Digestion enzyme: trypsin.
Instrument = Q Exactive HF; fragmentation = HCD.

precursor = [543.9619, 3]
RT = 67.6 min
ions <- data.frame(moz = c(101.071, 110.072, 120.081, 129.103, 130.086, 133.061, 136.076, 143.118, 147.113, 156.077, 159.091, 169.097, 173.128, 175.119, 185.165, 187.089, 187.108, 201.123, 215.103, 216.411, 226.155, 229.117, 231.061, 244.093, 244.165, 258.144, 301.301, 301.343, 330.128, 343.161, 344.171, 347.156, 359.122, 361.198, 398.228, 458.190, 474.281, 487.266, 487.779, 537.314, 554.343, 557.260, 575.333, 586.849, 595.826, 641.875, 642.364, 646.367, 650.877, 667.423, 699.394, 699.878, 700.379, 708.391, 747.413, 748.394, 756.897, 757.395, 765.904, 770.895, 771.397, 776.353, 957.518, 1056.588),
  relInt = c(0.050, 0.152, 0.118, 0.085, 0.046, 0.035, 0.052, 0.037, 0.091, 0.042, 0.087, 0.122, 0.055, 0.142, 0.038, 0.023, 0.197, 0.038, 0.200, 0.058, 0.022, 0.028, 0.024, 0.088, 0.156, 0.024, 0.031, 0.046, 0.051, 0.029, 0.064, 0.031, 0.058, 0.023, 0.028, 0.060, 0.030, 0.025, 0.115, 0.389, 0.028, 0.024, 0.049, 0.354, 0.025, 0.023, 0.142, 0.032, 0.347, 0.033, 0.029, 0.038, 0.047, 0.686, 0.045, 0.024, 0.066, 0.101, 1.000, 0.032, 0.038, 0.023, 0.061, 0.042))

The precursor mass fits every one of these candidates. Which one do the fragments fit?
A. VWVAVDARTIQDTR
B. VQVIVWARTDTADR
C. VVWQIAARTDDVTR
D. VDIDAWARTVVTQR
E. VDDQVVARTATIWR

E; VDDQVVARTATIWR. Matches (b and y ions) = 2 for A, 2 for B, 2 for C, 4 for D and 16 for E.

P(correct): 0.99
Fragment ions: {"765.904": "y13²⁺", "708.391": "y12²⁺", "537.314": "y9²⁺", "586.849": "y10²⁺", "650.877": "y11²⁺", "215.103": "b2", "187.108": "a2", "175.119": "y1", "642.364": "y11-NH3²⁺", "487.779": "y8²⁺", "757.395": "y13-NH3²⁺", "244.093": "internal DQ", "159.091": "Imm-W", "756.897": "y13-H2O²⁺", "344.171": "y2-NH3", "957.518": "y8-NH3", "458.190": "b4", "359.122": "internal DDQ", "330.128": "b3", "101.071": "Imm-Q", "575.333": "y4", "700.379": "y12-NH3²⁺ M+1", "747.413": "y6", "1056.588": "y9-NH3", "699.878": "y12-NH3²⁺", "646.367": "y5", "474.281": "y3", "343.161": "internal DQV", "557.260": "b5", "231.061": "internal DD", "641.875": "y11-H2O²⁺", "361.198": "y2"}